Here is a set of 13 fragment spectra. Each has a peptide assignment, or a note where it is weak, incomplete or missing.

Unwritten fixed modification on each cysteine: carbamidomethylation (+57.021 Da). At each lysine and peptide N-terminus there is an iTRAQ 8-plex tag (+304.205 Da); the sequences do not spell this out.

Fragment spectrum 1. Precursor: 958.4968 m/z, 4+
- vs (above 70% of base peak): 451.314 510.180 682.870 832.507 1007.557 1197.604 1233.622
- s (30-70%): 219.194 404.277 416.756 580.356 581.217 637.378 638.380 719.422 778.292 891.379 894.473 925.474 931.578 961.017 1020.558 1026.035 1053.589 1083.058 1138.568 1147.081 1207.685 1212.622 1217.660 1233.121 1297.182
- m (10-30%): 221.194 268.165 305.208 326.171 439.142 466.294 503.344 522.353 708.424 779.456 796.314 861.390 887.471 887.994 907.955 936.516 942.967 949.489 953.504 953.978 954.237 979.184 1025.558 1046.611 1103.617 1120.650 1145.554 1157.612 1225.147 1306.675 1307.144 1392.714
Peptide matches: unknown

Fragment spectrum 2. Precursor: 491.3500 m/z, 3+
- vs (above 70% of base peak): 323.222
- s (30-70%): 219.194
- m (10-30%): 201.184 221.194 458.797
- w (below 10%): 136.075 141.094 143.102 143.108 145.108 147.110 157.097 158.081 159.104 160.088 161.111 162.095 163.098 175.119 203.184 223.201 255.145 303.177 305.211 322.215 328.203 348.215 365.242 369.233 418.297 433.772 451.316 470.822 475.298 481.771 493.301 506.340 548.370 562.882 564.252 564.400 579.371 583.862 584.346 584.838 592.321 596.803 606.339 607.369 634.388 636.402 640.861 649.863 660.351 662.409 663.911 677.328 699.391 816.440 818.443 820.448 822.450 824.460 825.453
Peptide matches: none found

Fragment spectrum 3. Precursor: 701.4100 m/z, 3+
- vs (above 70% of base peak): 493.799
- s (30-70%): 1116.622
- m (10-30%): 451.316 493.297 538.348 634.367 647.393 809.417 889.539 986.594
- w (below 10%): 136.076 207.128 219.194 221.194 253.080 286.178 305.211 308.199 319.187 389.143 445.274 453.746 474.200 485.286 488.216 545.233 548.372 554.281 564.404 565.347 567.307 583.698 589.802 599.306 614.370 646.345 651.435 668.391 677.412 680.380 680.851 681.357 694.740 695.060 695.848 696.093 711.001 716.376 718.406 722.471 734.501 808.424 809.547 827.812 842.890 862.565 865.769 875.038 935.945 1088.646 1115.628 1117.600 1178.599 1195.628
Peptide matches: {"FDIEPPLPPNLNK": 0.85}
Modifications: only the fixed ones
Calculated monoisotopic mass: 2101.2033 Da
Error: +2.3 ppm
Matched intensity: 46%
Explained peaks:
305.211 → whole tag
308.199 → int(PPL)
445.274 → y5++
451.316 → y1
485.286 → y6-NH3++
493.799 → y6++
567.307 → b2
647.393 → y9++
889.539 → y5
986.594 → y6
1116.622 → b7

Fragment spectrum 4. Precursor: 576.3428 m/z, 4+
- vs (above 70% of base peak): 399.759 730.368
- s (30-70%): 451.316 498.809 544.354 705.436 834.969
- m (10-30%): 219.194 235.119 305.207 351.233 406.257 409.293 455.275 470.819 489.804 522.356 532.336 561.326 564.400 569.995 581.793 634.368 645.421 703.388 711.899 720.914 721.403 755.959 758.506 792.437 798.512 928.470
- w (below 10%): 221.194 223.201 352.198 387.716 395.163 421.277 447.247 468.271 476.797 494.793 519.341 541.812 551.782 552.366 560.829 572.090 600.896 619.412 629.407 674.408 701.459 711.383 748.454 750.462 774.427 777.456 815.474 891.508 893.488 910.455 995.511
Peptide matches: {"NAALAAARPQATLNIAK": 0.30, "TIETNKSQNRAK": 0.05}
Explained peaks, taking the likeliest candidate:
451.316 → y1
522.356 → y2
561.326 → b3
572.090 → prec-NH3++++
674.408 → b4
711.899 → b12-H2O++
720.914 → b12++
777.456 → b13++

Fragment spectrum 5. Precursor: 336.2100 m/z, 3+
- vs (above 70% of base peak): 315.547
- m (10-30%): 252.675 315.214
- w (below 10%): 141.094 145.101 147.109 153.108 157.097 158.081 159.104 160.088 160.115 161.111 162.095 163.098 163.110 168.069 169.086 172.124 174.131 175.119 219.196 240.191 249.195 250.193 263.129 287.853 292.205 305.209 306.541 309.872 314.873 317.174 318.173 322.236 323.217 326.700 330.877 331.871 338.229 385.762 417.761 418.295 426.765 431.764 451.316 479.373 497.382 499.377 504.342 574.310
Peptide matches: no reliable match

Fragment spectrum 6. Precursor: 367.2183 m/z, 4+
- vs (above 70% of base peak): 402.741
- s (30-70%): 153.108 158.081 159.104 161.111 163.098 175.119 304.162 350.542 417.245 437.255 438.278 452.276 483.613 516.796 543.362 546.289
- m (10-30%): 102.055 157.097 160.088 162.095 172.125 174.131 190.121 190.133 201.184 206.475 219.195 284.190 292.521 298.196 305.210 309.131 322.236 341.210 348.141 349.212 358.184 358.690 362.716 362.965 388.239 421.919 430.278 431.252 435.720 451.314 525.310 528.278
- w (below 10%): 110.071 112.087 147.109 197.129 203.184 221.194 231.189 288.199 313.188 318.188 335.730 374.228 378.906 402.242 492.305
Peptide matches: {"RRFGVELER": 0.50}
Explained peaks:
102.055 → imm E
112.087 → imm R-NH3
175.119 → y1
206.475 → b2+++
304.162 → y2
305.210 → whole tag
350.542 → b6+++
362.716 → prec-H2O++++
362.965 → prec-NH3++++
374.228 → b3-NH3++
388.239 → b7+++
402.741 → b4-NH3++
417.245 → y3
431.252 → b8+++
452.276 → b5-NH3++
516.796 → b6-NH3++
525.310 → b6++
528.278 → y4-H2O
546.289 → y4

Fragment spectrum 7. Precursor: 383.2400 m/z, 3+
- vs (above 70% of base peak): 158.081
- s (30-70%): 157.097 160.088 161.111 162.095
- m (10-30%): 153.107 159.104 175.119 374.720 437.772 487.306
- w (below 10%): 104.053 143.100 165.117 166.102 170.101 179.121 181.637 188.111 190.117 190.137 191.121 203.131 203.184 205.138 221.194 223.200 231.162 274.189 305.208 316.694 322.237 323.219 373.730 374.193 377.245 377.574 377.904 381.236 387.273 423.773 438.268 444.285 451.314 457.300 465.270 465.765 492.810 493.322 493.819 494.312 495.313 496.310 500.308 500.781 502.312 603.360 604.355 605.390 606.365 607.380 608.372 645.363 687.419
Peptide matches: no peptide assigned

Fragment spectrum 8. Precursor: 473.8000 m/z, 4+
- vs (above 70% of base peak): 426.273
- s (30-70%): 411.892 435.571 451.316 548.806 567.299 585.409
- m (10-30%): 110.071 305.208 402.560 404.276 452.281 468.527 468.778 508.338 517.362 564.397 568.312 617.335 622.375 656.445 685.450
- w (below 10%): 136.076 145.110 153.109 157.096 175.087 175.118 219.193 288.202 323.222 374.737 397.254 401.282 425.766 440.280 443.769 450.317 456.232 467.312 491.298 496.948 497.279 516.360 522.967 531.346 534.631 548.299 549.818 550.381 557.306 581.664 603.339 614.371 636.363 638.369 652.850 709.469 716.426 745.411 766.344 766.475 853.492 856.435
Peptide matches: unidentified

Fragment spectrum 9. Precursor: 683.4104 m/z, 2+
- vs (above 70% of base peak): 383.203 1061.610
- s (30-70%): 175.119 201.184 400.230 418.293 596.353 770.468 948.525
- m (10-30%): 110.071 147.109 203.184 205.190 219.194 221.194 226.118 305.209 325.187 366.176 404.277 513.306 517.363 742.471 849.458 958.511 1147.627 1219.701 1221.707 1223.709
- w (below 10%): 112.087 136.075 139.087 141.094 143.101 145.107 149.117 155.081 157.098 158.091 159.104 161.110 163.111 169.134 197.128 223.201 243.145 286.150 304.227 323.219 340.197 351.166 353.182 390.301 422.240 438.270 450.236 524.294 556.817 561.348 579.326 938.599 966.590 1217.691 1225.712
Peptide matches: none found

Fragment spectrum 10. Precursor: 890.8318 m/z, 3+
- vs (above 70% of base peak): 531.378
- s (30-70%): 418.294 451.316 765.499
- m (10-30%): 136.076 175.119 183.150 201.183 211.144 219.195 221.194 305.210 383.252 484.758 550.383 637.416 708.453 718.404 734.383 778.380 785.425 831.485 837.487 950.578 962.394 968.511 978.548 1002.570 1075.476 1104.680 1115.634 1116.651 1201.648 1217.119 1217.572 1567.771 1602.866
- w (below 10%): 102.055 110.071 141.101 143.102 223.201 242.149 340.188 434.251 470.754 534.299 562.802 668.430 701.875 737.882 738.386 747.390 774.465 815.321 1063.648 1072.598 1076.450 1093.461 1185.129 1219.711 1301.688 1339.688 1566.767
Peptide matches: {"AGGEVIFTSDGLDPLEPPLALVR": 0.90}
Modifications: only the fixed ones
Calculated monoisotopic mass: 2669.4583 Da
Error: +5.7 ppm
Matched intensity: 21%
Explained peaks:
102.055 → imm E
175.119 → y1
305.210 → whole tag
383.252 → y7++
718.404 → b5
765.499 → y7
831.485 → b6
978.548 → b7
1104.680 → y10
1219.711 → y11

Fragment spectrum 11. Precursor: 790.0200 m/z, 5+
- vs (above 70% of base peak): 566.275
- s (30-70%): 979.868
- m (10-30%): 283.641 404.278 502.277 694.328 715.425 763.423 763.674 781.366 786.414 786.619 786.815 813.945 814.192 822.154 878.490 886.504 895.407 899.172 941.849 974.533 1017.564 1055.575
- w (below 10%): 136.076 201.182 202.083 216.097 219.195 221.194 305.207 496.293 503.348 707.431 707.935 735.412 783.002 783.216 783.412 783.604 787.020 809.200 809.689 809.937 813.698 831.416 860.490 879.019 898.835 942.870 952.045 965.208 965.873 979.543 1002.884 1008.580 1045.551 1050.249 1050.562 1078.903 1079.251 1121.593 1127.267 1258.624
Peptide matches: unassigned

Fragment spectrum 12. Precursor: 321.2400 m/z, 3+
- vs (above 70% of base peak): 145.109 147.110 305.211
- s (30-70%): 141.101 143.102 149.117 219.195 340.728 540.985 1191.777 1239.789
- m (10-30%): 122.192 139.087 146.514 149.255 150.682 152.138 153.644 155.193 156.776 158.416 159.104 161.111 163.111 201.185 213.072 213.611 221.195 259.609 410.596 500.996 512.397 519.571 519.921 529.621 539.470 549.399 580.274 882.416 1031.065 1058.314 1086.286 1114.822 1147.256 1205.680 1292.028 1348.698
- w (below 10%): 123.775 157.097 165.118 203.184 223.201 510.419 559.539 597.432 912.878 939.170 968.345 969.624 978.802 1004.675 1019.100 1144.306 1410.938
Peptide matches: unassigned

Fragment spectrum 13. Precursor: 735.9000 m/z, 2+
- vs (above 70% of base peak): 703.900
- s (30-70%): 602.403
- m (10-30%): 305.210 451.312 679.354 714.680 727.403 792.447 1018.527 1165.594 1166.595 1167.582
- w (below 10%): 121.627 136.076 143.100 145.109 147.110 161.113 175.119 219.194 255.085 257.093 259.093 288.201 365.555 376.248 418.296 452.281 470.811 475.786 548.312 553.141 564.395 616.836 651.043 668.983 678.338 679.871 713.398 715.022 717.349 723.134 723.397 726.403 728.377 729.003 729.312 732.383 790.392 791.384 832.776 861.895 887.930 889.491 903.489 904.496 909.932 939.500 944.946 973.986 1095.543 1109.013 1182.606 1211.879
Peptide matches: {"ASTDFLPM(+15.99)IR": 0.55}
Explained peaks:
175.119 → y1
288.201 → y2
305.210 → whole tag
376.248 → b1
679.354 → b4
703.900 → prec-CH4SO++
792.447 → y6
939.500 → b6
1095.543 → y9
1165.594 → b8-H2O

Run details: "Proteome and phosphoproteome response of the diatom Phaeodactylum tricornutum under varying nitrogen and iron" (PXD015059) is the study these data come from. Species: Phaeodactylum tricornutum. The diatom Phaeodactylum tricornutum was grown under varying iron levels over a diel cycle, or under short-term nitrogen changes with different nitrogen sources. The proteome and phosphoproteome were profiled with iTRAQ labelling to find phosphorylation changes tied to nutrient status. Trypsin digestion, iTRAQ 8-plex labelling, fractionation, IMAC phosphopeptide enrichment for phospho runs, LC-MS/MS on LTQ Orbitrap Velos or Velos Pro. Enzyme used for proteolysis: trypsin. The instrument used was LTQ Orbitrap Velos.